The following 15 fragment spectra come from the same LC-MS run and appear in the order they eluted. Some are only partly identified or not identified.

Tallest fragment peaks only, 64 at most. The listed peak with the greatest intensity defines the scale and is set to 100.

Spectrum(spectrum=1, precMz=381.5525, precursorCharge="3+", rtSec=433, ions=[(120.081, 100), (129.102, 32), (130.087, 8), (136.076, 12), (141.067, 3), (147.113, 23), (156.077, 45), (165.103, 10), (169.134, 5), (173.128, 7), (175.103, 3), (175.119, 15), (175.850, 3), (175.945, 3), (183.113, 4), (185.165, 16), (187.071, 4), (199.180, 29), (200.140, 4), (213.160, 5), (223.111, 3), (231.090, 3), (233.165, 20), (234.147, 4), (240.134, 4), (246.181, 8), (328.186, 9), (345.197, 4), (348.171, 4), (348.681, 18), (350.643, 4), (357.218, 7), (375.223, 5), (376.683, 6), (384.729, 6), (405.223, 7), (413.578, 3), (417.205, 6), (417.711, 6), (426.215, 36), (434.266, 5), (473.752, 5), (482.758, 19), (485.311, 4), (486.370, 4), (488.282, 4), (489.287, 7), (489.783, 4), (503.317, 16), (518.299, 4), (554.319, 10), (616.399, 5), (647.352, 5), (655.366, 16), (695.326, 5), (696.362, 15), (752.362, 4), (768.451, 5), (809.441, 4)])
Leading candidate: FQVITHNKR
Confidence: moderate, 70%
Next best: none of these (very low, 30%)
Peaks accounted for: 120.081 immonium F | 175.119 y1 | 328.186 y5 2+ | 384.729 y6 2+ | 434.266 y7 2+ | 488.282 b4 | 489.287 y8-H2O 2+ | 489.783 y8-NH3 2+ | 554.319 y4 | 655.366 y5 | 768.451 y6

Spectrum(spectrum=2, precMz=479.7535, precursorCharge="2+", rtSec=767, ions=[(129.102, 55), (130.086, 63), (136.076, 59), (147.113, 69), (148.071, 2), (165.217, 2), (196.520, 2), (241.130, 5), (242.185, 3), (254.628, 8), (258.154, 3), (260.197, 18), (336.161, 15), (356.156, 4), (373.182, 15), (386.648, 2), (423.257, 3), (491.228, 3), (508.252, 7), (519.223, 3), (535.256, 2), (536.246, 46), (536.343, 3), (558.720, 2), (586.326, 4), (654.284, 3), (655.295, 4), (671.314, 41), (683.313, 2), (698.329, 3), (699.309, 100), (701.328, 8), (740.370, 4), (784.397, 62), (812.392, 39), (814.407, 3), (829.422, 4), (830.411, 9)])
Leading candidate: TRDYYLK
Confidence: moderate, 75%
Next best: none of these (very low, 25%)
Peaks accounted for: 129.102 y1-H2O | 130.086 y1-NH3 | 136.076 immonium Y | 147.113 y1 | 241.130 b2-NH3 | 242.185 y2-H2O | 258.154 b2 | 260.197 y2 | 356.156 b3-NH3 | 373.182 b3 | 423.257 y3 | 508.252 a4 | 519.223 b4-NH3 | 536.246 b4 | 586.326 y4 | 671.314 a5 | 699.309 b5 | 784.397 a6 | 812.392 b6

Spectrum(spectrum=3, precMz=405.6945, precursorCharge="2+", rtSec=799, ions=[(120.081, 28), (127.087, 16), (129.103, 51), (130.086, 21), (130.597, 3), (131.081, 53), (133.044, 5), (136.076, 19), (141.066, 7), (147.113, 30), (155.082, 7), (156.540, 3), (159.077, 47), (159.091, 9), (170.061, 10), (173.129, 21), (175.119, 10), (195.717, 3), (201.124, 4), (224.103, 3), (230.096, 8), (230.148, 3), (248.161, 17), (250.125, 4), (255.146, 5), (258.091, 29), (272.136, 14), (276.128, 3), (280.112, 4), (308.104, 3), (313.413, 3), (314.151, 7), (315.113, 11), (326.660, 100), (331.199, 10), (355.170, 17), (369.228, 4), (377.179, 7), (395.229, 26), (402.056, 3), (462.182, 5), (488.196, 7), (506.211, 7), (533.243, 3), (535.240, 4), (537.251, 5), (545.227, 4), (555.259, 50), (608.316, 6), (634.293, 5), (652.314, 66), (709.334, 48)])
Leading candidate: TGPC[Carbamidomethyl]FTK
Confidence: very high, 98%
Peaks accounted for: 120.081 immonium F | 127.087 internal GP-CO | 129.103 y1-H2O | 130.086 y1-NH3 | 131.081 a2 | 133.044 immonium C(cam) | 141.066 b2-H2O | 147.113 y1 | 155.082 internal GP | 159.077 b2 | 230.096 internal PC[Carbamidomethyl]-CO | 230.148 y2-H2O | 248.161 y2 | 258.091 internal PC[Carbamidomethyl] | 280.112 internal C[Carbamidomethyl]F-CO | 308.104 internal C[Carbamidomethyl]F | 315.113 internal GPC[Carbamidomethyl] | 326.660 y5 2+ | 355.170 y6 2+ | 395.229 y3 | 462.182 internal GPC[Carbamidomethyl]F | 506.211 internal PC[Carbamidomethyl]FT | 537.251 y4-H2O | 555.259 y4 | 652.314 y5 | 709.334 y6

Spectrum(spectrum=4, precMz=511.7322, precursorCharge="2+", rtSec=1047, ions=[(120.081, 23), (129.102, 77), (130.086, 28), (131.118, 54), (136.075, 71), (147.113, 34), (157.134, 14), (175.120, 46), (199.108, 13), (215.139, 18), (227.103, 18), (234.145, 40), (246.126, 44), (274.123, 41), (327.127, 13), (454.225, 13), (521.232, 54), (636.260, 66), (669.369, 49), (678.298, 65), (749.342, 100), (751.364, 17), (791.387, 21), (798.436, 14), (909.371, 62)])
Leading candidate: IC[Carbamidomethyl]IDSSGDR
Confidence: high, 95%
Peaks accounted for: 175.120 y1 | 246.126 a2 | 274.123 b2 | 521.232 y5 | 636.260 y6 | 749.342 y7 | 909.371 y8

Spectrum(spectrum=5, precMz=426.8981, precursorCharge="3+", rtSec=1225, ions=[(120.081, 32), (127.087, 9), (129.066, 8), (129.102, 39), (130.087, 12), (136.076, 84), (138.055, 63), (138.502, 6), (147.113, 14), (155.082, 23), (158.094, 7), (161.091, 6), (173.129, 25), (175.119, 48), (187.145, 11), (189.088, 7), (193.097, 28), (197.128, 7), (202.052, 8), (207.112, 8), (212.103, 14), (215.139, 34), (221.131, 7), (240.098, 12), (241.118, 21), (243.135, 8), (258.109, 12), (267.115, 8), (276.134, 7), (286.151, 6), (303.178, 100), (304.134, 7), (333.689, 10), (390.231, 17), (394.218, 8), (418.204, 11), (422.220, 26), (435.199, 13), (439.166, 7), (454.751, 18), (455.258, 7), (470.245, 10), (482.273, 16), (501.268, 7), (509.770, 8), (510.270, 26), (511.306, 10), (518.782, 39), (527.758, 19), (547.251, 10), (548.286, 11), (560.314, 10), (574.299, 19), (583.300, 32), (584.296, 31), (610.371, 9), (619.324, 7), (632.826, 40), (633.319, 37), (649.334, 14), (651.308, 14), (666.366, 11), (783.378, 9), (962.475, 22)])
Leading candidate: LEQEIATYRR
Confidence: high, 95%
Peaks accounted for: 136.076 immonium Y | 158.094 y1-NH3 | 175.119 y1 | 215.139 a2 | 243.135 b2 | 333.689 y5 2+ | 390.231 y6 2+ | 454.751 y7 2+ | 509.770 y8-H2O 2+ | 510.270 y8-NH3 2+ | 518.782 y8 2+ | 574.299 y9-H2O 2+ | 583.300 y9 2+ | 649.334 y5-NH3 | 666.366 y5

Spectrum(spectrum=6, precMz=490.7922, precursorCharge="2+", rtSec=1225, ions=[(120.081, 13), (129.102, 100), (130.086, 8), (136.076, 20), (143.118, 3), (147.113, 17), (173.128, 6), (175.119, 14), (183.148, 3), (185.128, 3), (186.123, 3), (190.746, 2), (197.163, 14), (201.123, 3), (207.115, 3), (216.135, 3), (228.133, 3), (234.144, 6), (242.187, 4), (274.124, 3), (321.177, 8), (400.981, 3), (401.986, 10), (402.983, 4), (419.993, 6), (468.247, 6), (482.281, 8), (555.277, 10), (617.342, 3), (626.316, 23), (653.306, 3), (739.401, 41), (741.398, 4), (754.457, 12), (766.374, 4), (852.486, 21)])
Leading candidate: KLASIFSSK
Confidence: high, 95%
Peaks accounted for: 120.081 immonium F | 129.102 y1-H2O | 130.086 y1-NH3 | 147.113 y1 | 216.135 y2-H2O | 234.144 y2 | 242.187 b2 | 321.177 y3 | 468.247 y4 | 482.281 p-NH3 2+ | 739.401 y7 | 852.486 y8

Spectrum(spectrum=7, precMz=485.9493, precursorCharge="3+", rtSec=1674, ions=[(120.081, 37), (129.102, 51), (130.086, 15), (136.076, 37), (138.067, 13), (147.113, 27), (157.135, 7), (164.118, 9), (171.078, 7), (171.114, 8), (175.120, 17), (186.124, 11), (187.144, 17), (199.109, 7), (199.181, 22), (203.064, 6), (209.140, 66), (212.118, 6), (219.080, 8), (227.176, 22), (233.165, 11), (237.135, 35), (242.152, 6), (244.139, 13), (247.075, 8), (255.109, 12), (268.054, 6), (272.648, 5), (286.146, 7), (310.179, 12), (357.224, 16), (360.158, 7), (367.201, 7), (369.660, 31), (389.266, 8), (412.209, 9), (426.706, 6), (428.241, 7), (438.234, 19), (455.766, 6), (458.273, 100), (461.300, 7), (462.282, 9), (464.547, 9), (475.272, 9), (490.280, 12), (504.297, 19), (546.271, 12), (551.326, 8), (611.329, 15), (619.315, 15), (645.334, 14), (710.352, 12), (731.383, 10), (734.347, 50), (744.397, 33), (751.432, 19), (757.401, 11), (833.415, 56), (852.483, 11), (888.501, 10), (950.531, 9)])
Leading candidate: QKIHPTSIIAGYK
Confidence: very high, 98%
Peaks accounted for: 120.081 b2-H2O 2+ | 129.102 y1-H2O | 130.086 y1-NH3 | 136.076 immonium Y | 147.113 y1 | 242.152 internal IAG | 310.179 y2 | 367.201 y3 | 438.234 y4 | 475.272 y9 2+ | 490.280 b4-NH3 | 551.326 y5 | 751.432 y7 | 852.483 y8 | 888.501 b8-NH3

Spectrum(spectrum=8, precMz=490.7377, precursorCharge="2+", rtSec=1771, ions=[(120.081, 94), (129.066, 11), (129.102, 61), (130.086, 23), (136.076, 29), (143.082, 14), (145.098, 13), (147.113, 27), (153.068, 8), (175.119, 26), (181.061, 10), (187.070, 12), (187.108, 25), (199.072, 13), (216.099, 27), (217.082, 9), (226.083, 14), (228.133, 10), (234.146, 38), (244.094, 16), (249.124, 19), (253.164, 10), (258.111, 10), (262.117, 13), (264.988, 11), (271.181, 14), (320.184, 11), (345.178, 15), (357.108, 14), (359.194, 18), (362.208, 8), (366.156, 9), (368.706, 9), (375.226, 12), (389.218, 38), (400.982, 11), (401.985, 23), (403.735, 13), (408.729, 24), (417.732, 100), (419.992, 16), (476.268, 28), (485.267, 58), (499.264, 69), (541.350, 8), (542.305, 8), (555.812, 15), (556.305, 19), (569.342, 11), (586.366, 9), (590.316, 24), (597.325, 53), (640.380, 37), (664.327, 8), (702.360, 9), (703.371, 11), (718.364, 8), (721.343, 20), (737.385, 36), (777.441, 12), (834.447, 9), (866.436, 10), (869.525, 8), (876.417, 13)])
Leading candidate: NEFNLESK
Confidence: high, 95%
Peaks accounted for: 120.081 immonium F | 129.102 y1-H2O | 130.086 y1-NH3 | 147.113 y1 | 216.099 a2 | 226.083 b2-H2O | 234.146 y2 | 244.094 b2 | 345.178 y3-H2O | 476.268 y4 | 590.316 y5 | 737.385 y6 | 866.436 y7

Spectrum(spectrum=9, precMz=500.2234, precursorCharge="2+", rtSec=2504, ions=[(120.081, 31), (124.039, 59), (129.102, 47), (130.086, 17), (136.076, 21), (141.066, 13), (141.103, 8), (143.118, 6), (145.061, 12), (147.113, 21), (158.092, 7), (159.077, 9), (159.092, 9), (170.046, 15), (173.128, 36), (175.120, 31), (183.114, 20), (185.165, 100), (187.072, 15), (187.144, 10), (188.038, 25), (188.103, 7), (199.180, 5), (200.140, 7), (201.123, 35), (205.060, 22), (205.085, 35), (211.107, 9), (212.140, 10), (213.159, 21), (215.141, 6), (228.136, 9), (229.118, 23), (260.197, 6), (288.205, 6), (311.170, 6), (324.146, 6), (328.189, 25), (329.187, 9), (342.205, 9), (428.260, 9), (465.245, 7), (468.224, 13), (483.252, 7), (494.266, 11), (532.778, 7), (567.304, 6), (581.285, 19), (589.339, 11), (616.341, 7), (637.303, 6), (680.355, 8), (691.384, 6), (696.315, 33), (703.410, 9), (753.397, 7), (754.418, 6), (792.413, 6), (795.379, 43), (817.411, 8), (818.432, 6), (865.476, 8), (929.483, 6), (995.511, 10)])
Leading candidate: unidentified

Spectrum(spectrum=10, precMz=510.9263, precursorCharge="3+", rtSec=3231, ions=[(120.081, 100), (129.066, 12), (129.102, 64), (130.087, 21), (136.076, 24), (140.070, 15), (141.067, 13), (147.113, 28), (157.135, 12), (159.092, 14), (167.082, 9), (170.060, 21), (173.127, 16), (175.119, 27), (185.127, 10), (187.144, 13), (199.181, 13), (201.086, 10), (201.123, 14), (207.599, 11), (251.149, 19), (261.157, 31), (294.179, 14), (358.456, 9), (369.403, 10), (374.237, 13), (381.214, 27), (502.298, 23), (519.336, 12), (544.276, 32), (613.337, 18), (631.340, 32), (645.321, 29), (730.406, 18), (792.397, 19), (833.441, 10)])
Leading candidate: unassigned

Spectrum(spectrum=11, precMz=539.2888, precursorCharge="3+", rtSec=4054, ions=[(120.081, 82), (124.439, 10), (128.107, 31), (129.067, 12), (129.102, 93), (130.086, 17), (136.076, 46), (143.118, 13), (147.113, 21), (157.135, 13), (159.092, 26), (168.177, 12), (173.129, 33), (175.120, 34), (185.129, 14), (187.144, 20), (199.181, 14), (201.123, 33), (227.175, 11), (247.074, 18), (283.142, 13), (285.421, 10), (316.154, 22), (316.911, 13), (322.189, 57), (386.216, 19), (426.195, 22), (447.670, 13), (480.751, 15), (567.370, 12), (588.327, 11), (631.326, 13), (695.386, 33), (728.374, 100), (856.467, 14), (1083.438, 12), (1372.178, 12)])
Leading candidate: VTTVDMLKPPPDFR
Confidence: high, 90%
Peaks accounted for: 120.081 immonium F | 173.129 a2 | 175.120 y1 | 201.123 b2 | 316.154 internal TVD | 322.189 y2 | 631.326 y5 | 728.374 y6 | 856.467 y7

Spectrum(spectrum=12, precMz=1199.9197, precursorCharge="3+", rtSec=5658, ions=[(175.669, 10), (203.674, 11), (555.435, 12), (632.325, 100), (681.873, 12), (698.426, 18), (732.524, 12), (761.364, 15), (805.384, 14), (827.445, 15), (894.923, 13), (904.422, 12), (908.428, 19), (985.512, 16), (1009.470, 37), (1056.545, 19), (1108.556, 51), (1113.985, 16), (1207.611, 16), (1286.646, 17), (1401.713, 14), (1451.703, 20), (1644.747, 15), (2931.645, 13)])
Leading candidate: no peptide assigned

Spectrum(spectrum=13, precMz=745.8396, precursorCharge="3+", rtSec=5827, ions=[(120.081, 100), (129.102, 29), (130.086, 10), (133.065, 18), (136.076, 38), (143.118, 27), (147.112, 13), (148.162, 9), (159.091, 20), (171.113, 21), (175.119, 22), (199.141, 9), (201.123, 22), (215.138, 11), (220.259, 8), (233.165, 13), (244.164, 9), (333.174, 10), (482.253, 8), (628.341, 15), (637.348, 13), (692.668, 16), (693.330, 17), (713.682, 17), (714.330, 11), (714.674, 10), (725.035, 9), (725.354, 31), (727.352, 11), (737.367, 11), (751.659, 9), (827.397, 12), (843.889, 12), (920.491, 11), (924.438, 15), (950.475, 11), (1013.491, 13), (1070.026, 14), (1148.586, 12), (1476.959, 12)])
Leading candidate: no reliable match

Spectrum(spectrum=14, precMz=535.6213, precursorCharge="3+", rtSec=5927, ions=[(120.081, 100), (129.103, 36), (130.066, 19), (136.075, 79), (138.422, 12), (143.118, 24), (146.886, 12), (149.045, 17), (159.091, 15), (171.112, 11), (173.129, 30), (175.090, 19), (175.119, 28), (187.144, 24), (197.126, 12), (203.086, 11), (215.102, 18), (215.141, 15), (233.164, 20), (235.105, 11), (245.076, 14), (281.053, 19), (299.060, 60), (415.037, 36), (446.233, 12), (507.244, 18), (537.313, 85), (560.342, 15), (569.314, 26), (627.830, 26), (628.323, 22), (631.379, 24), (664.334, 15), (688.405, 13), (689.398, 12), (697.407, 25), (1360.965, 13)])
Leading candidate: unassigned

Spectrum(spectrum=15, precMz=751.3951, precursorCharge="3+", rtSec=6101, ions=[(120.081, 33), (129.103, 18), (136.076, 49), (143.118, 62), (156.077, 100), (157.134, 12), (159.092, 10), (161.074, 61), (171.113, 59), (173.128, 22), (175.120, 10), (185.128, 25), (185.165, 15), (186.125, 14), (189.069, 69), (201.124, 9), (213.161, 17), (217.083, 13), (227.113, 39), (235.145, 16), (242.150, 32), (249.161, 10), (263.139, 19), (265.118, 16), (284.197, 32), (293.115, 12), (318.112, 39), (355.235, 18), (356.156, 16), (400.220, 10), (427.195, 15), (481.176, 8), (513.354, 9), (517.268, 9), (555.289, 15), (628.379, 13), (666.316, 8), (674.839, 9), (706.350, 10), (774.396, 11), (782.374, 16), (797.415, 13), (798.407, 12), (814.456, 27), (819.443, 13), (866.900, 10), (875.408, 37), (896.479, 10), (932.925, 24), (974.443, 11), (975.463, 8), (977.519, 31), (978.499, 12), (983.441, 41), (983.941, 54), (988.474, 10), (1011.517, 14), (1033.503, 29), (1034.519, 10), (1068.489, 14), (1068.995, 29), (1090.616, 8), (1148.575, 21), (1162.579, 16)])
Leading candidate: none found

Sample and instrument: For digestion, trypsin was used. Instrument = Q Exactive HF.